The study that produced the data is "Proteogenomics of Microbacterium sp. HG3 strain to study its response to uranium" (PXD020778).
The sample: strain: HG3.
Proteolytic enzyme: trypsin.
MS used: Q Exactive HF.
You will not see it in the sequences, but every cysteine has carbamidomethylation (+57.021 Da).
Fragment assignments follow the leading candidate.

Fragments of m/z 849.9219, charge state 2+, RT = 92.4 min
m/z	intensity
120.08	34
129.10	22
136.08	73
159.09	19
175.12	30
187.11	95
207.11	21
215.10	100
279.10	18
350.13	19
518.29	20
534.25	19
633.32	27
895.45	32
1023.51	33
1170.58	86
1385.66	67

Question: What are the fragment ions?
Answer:
175.12: y1
534.25: y4
633.32: y5
895.45: y7
1023.51: y8
1170.58: y9
1385.66: y11
215.10: b2
187.11: a2
120.08: Imm-F
136.08: Imm-Y

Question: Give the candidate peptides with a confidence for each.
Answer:
1) DVVSQFQYVVETER	very high, 99%

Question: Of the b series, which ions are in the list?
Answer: b2.